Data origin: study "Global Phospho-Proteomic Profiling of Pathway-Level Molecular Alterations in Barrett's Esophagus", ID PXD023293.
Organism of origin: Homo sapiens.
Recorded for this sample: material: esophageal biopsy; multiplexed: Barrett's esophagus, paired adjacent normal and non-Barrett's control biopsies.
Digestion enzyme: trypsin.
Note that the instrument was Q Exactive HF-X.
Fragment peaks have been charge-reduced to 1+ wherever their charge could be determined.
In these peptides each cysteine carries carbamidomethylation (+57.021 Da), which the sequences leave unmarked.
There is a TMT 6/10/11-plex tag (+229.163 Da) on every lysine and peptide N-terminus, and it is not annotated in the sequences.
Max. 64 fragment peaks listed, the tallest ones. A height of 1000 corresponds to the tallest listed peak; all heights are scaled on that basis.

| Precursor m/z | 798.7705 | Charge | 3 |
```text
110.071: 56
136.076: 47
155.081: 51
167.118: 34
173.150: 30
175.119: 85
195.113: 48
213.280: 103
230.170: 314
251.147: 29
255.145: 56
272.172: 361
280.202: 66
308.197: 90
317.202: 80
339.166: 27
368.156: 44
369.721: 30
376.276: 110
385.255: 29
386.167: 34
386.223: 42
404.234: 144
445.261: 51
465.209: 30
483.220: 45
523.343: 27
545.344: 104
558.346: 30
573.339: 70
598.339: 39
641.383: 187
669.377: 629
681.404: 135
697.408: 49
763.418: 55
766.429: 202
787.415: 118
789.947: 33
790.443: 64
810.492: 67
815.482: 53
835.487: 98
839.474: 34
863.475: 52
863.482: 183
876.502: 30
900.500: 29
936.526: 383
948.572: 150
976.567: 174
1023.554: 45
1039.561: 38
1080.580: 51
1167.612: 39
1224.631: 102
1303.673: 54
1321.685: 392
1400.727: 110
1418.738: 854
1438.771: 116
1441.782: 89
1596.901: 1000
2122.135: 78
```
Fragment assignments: 175.119 is y1 +R | 272.172 is y2 +P | 385.255 is y3 +L | 681.404 is y6 +PQA | 839.474 is y8 +GT | 936.526 is y9 +P | 1023.554 is y10 +S | 1080.580 is y11 +G | 1167.612 is y12 +S | 1224.631 is y13 +G | 1321.685 is y14 +P | 1418.738 is y15 +P | 863.475 is y18++ +PPL | 1039.561 is y22++ | 317.202 is b1 +S | 404.234 is b2 +S | 598.339 is b4 +PP | 669.377 is b5 +A | 766.429 is b6 +P | 863.482 is b7 +P | 976.567 is b8 +L | 255.145 is y2-NH3 | 1303.673 is y14-H2O | 1400.727 is y15-H2O | 386.223 is b2-H2O | 641.383 is a5 | 835.487 is a7 | 948.572 is a8 | 155.081 is internal-PG | 167.118 is internal-PP-CO | 195.113 is internal-PP | 308.197 is internal-PPL | 339.166 is internal-PPGS | 386.167 is internal-PGSGS | 483.220 is internal-PPGSGS | 573.339 is internal-PPAPPL | 230.170 is cleaved tag
Candidates, best first:
* SSPPAPPLPPGSGSPGTPQALPR: 0.99
PTMs: only the fixed ones
Calculated monoisotopic mass: 2393.2906 Da
Precursor mass error: -0.4 ppm
Bonds covered: 18 of 22
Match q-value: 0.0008
Species: Homo sapiens
Stretches of unproven order: G16-T17, P18-A20